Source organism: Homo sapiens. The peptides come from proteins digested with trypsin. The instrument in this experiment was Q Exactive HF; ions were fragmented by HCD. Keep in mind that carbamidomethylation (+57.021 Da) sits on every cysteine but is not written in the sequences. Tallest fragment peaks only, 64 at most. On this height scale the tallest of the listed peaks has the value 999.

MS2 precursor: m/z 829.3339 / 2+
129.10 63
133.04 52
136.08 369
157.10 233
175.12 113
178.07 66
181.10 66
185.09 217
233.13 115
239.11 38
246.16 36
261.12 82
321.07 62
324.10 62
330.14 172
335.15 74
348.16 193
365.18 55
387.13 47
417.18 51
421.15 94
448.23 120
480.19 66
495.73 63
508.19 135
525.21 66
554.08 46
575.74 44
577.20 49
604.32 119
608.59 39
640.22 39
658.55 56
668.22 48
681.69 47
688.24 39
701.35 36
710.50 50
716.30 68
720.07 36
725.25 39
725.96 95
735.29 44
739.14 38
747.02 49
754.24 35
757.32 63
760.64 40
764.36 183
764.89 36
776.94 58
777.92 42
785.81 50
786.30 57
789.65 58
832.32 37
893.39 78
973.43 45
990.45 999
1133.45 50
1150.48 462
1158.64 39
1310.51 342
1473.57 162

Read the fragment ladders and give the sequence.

The precursor has m/z 829.3339 and charge 2+, which gives a neutral mass of 1656.653 Da.

The y series goes from the C-terminus, and its starting value is water plus a proton (19.018):
y1 175.12: +156.10 = R
y2 335.15: +160.03 = C(+57.02)
y3 448.23: +113.08 = L/I
y(n) 604.32: +156.09 = a mass that would fit R, or G + V
y(n) 764.36: +160.04 = C(+57.02)
y(n) 893.39: +129.03 = E
y(n) 990.45: +97.06 = P
y(n) 1150.48: +160.03 = C(+57.02)
y(n) 1310.51: +160.03 = C(+57.02)
y(n) 1473.57: +163.06 = Y
Gap between the last y ion and the whole peptide (MH+): 184.09 = a mass that would fit P + S

b series | from N-terminus | start H+ (1.007):
b2 185.09: +184.08 = a mass that would fit P + S
b3 348.16: +163.07 = Y
b4 508.19: +160.03 = C(+57.02)
b5 668.22: +160.03 = C(+57.02)

Putting the steps together: <gap 184.08>YCCPEC<gap 156.09>LCR. This is not a full sequence. L is written for L/I.

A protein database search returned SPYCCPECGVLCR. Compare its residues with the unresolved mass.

Gap 184.08 -> SP (184.085)
Gap 156.09 -> GV (156.090)
Total: 1656.652 Da calculated, 1656.653 Da from the precursor.

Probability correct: 99%
Ions assigned: {"990.45": "y8", "1150.48": "y9", "136.08": "imm Y", "1310.51": "y10", "157.10": "a2", "185.09": "b2", "348.16": "b3", "764.36": "y6", "330.14": "b3-H2O", "1473.57": "y11", "508.19": "b4", "448.23": "y3", "604.32": "y5", "233.13": "internal-PY-CO", "175.12": "y1", "421.15": "internal-PYC", "261.12": "internal-PY", "893.39": "y7", "335.15": "y2", "480.19": "a4", "495.73": "y8²⁺", "324.10": "internal-YC", "321.07": "internal-CC", "133.04": "imm C(cam)", "1133.45": "y9-NH3", "785.81": "y12²⁺", "668.22": "b5", "387.13": "internal-CPE", "973.43": "y8-NH3", "575.74": "y9²⁺", "640.22": "a5"}